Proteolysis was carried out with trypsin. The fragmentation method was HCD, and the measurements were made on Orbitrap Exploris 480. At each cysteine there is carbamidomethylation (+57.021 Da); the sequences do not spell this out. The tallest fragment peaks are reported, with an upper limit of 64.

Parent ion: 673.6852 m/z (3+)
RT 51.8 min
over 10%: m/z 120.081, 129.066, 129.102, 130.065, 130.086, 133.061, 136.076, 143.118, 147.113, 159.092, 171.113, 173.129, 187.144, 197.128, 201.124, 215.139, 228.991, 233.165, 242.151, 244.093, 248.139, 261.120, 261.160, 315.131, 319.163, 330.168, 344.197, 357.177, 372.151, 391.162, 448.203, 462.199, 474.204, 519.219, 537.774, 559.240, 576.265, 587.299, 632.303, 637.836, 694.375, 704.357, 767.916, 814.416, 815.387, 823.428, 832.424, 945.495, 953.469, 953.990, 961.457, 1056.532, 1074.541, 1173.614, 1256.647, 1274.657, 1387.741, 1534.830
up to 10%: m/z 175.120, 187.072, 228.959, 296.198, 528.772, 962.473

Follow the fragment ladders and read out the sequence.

The precursor ion (m/z 673.6852, charge 3+) has a neutral mass of 2018.034 Da.

Start at 19.018 (water plus a proton) and follow the y series from the C-terminus:
y1 147.113: +128.095 = K
y3 319.163: +172.050 = perhaps D + G (order unknown)
y4 448.203: +129.040 = E
y5 576.265: +128.062 = Q
y6 704.357: +128.092 = K
y7 832.424: +128.067 = Q
y? 1173.614: +341.190 = a gap that this step does not resolve
y? 1274.657: +101.043 = T
y? 1387.741: +113.084 = L/I
The whole peptide (MH+) lies 631.30 above the last y ion, matching a gap that this step does not resolve

b fragments, read from the N-terminus, starting with one proton (1.007):
b2 171.113: +170.106 = perhaps A + V, or G + L/I (order unknown)
b3 242.151: +71.038 = A
b4 357.177: +115.026 = D
b6 632.303: +275.126 = perhaps F + Q, or K + M(+15.99) (order unknown)
b? 945.495: +313.192 = a gap that this step does not resolve
b? 1074.541: +129.046 = E

The complement of y 1173.614 lies 99.06 from b 945.495: V
The complement of y 832.424 lies 113.08 from b 1074.541: L/I

Putting the steps together: <gap 170.106>AD<gap 275.126>LTVELQKQE<gap 172.050>K. This is not a full sequence. L stands for leucine or isoleucine, which have the same mass.

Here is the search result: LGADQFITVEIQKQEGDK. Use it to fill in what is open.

170.106 Da is LG, whose residues add up to 170.106.
275.126 Da is QF, whose residues add up to 275.127.
172.050 Da is GD, whose residues add up to 172.048.
Calculated mass 2018.032 Da; observed 2018.034 Da.

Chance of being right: 0.99
Matched peaks:
171.11 → b2
1274.66 → y11
1074.54 → b10
244.09 → int. DQ
1173.61 → y10
637.84 → y11++
945.50 → b9
832.42 → y7
694.38 → y12++
1387.74 → y12
704.36 → y6
120.08 → immonium F
953.47 → y17++
129.10 → y1-H2O
173.13 → int. TV-CO
197.13 → int. IT-H2O
143.12 → a2
242.15 → b3
767.92 → y13++
147.11 → y1
576.27 → y5
587.30 → y10++
233.17 → int. FI-CO
815.39 → y7-NH3
357.18 → b4
391.16 → int. DQF
201.12 → int. TV
814.42 → y7-H2O
129.07 → int. GA
1056.53 → b10-H2O
187.14 → int. IT-CO
315.13 → int. ADQ
319.16 → y3
261.16 → int. FI
215.14 → int. IT
823.43 → y14-NH3++
330.17 → int. TVE
448.20 → y4
559.24 → y5-NH3
537.77 → y9++
372.15 → int. GADQ
462.20 → int. ADQF
632.30 → b6
130.09 → y1-NH3
1534.83 → y13
1256.65 → y11-H2O
187.07 → int. AD
528.77 → y9-H2O++